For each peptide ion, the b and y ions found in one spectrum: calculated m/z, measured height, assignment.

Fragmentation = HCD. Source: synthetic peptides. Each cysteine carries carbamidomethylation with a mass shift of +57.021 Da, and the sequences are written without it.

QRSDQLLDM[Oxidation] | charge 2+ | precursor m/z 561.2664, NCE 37
(166.0532, 999) "y1"
(281.0802, 649) "y2"
(285.1670, 50) "b2"
(308.1459, 40) "b5++"
(372.1990, 20) "b3"
(394.1642, 50) "y3"
(487.2259, 589) "b4"
(615.2845, 809) "b5"
(728.3686, 639) "b6"
(841.4526, 320) "b7"
(956.4796, 350) "b8"

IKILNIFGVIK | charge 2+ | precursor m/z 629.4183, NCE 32
(147.1128, 270) "y1"
(242.1863, 410) "b2"
(260.1969, 170) "y2"
(355.2704, 260) "b3"
(416.2867, 110) "y4"
(468.3544, 60) "b4"
(563.3552, 220) "y5"
(572.8763, 440) "y10++"
(582.3973, 50) "b5"
(676.4392, 70) "y6"
(790.4822, 410) "y7"
(899.5713, 70) "b8"
(903.5662, 649) "y8"
(998.6397, 100) "b9"
(1016.6503, 999) "y9"

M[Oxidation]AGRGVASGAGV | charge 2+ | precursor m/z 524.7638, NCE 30
(118.0863, 240) "y1"
(175.1077, 999) "y2"
(219.0798, 40) "b2"
(246.1448, 130) "y3"
(294.6497, 10) "b6++"
(303.1663, 70) "y4"
(330.1683, 60) "b7++"
(373.6843, 80) "b8++"
(390.1983, 120) "y5"
(402.1951, 490) "b9++"
(432.2024, 40) "b4"
(437.7136, 280) "b10++"
(461.2354, 70) "y6"
(466.2244, 190) "b11++"
(560.3038, 60) "y7"
(588.2922, 190) "b6"
(617.3253, 10) "y8"
(659.3293, 320) "b7"
(746.3614, 210) "b8"
(803.3829, 539) "b9"
(830.4479, 80) "y10"
(874.4200, 739) "b10"
(901.4850, 30) "y11"
(931.4414, 370) "b11"

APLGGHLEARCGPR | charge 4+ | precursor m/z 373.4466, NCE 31
(169.0972, 50) "b2"
(175.1190, 40) "y1"
(272.1717, 20) "y2"
(323.1661, 10) "y5++"
(329.1932, 30) "y3"
(358.6847, 280) "y6++"
(365.8541, 270) "y9+++"
(384.8612, 100) "y10+++"
(403.8684, 519) "y11+++"
(423.2060, 260) "y7++"
(441.5630, 330) "y12+++"
(473.9140, 30) "y13+++"
(479.7480, 509) "y8++"
(489.2238, 30) "y4"
(548.2775, 90) "y9++"
(576.7882, 190) "y10++"
(605.2989, 999) "y11++"
(610.3036, 20) "b12++"
(661.8409, 280) "y12++"
(716.3621, 10) "y6"

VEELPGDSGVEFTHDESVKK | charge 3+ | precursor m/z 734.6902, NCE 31
(147.1128, 50) "y1"
(229.1183, 649) "b2"
(275.2078, 100) "y2"
(358.1609, 569) "b3"
(374.2762, 20) "y3"
(461.3082, 40) "y4"
(471.2449, 50) "b4"
(472.2458, 10) "y8++"
(590.3508, 60) "y5"
(610.3013, 10) "y10++"
(688.3463, 20) "y12++"
(705.3777, 40) "y6"
(731.8622, 80) "y13++"
(789.3757, 50) "y14++"
(817.8865, 100) "y15++"
(842.4366, 70) "y7"
(866.4128, 999) "y16++"
(922.9549, 70) "y17++"
(943.4843, 70) "y8"
(987.4762, 30) "y18++"
(1051.9974, 10) "y19++"
(1090.5527, 80) "y9"
(1219.5953, 100) "y10"
(1318.6637, 20) "y11"
(1375.6852, 30) "y12"
(1462.7173, 20) "y13"

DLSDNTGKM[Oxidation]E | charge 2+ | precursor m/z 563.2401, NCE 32
(148.0604, 100) "y1"
(229.1183, 709) "b2"
(295.0958, 320) "y2"
(316.1503, 140) "b3"
(423.1908, 180) "y3"
(480.2122, 380) "y4"
(581.2599, 350) "y5"
(695.3029, 360) "y6"
(810.3298, 300) "y7"
(897.3618, 999) "y8"

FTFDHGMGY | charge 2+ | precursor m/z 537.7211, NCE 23
(182.0812, 250) "y1"
(239.1026, 360) "y2"
(249.1234, 430) "b2"
(370.1431, 20) "y3"
(413.6631, 70) "y7++"
(418.6734, 10) "b7++"
(427.1646, 20) "y4"
(447.1842, 30) "b8++"
(464.1869, 60) "y8++"
(564.2235, 50) "y5"
(648.2776, 30) "b5"
(679.2504, 100) "y6"
(705.2991, 40) "b6"
(826.3188, 999) "y7"
(836.3396, 370) "b7"
(893.3610, 290) "b8"
(927.3665, 350) "y8"

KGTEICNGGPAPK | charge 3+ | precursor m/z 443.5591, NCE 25
(147.1128, 102) "y1"
(206.6314, 179) "y4++"
(235.1421, 51) "y5++"
(244.1656, 615) "y2"
(265.1526, 26) "b5++"
(315.2027, 26) "y3"
(345.1680, 51) "b6++"
(400.6896, 205) "y8++"
(412.2554, 435) "y4"
(416.2140, 794) "b4"
(430.7002, 256) "b8++"
(469.2769, 307) "y5"
(526.2984, 717) "y6"
(529.2980, 999) "b5"
(640.3413, 897) "y7"
(689.3287, 230) "b6"
(800.3719, 154) "y8"
(917.4146, 51) "b9"

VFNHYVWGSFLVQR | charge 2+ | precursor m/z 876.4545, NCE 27
(175.1190, 90) "y1"
(247.1441, 30) "b2"
(303.1775, 80) "y2"
(361.1870, 50) "b3"
(402.2459, 70) "y3"
(498.2459, 290) "b4"
(515.3300, 30) "y4"
(661.3093, 559) "b5"
(696.3646, 450) "y11++"
(749.4304, 110) "y6"
(753.3860, 350) "y12++"
(760.3777, 420) "b6"
(806.4519, 539) "y7"
(826.9202, 120) "y13++"
(946.4570, 120) "b7"
(992.5312, 999) "y8"
(1003.4785, 50) "b8"
(1090.5105, 20) "b9"
(1091.5996, 959) "y9"
(1254.6630, 739) "y10"
(1391.7219, 130) "y11"
(1449.7313, 50) "b12"
(1505.7648, 60) "y12"

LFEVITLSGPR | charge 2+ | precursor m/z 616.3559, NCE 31
(175.1190, 20) "y1"
(261.1598, 589) "b2"
(272.1717, 30) "y2"
(329.1932, 140) "y3"
(390.2024, 430) "b3"
(416.2252, 230) "y4"
(489.2708, 130) "b4"
(529.3093, 200) "y5"
(630.3569, 729) "y6"
(743.4410, 959) "y7"
(842.5094, 619) "y8"
(971.5520, 999) "y9"
(1118.6205, 120) "y10"